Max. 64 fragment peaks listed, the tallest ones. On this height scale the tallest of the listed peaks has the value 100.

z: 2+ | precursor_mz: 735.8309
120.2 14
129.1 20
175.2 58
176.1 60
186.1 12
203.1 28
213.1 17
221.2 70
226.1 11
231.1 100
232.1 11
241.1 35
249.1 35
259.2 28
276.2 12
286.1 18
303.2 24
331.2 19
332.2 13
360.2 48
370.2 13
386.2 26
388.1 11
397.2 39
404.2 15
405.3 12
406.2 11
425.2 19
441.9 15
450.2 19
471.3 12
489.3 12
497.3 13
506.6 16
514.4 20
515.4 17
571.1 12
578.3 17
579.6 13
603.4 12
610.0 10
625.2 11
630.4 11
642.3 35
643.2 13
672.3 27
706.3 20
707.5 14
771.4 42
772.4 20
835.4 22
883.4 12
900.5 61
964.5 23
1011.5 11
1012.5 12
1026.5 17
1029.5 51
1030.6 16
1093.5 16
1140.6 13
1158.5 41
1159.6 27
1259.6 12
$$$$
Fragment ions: y1 175.2 | y2 303.2 | y3 450.2 | y4 578.3 | y5 706.3 | y6 835.4 | y7 964.5 | y8 1093.5 | b2 249.1 | b2-H2O 231.1 | b3-H2O 360.2 | a2 221.2
Candidate: FTEEEEQQM[Oxidation]KR (confidence 99%)
Elemental formula: C60H95N17O24S
Calculated monoisotopic mass: 1469.6457 Da
Mass error: +1.1 ppm
Share of listed intensity explained: 30%
From protein: Proline dehydrogenase 1, mitochondrial (Prodh, Q9WU79)
Species: Mus musculus
Precursor neutral mass: 1469.647 Da
Order taken from the database: F1-T2

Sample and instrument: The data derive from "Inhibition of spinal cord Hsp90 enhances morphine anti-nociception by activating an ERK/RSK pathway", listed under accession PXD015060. Organism: Mus musculus. Sample conditions: material: spinal cord lysate; extract: SDS-PAGE gel slice, in-gel trypsin digest. The measurements were made on Orbitrap Fusion Lumos. Low-resolution MS/MS; allow 0.5 m/z on fragment masses.